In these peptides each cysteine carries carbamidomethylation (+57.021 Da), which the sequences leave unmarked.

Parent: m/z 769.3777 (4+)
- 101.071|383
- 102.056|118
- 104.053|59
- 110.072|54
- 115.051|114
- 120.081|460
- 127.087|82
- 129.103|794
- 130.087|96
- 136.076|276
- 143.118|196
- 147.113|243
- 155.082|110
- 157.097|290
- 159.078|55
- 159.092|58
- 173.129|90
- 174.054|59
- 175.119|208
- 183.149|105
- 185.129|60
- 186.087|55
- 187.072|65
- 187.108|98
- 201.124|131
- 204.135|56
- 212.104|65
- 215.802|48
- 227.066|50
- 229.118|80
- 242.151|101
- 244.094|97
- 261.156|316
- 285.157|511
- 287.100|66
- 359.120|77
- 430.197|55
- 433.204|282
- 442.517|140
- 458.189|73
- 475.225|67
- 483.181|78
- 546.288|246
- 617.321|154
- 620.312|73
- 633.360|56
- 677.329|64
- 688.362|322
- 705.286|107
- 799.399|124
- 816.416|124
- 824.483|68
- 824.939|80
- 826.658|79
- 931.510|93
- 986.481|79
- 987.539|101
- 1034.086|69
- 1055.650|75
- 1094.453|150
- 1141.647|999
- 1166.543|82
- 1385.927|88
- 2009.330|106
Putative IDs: {"GGEDVADYKIEVIDGNAGPGMGIQAALGDGGK": 0.90}
Modified residues: none | Monoisotopic mass: 3073.4662 Da | Precursor error: +5.0 ppm | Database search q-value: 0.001 | Neutral mass: 3073.482 Da | Order taken from the database: A6-I23, G28-D29
Annotated peaks:
y1-H2O	129.103
imm(Q)	101.071
y8	688.362
y3	261.156
y5	433.204
imm(Y)	136.076
y6	546.288
y1	147.113
y7	617.321
y9	816.416
y9-NH3	799.399
imm(E)	102.056
b2	115.051
int(ALG)	242.151
y2-NH3	187.108
b3	244.094
y1-NH3	130.087
b4	359.120
b5	458.189
int(DGN)	287.100
int(GPG)	212.104
imm(M)	104.053
y2	204.135
a5	430.197

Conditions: Sample details: organism: Treponema sp. T19; material: cell pellet. Proteins were proteolysed with trypsin. The mass spectrometer used for acquisition was Q Exactive.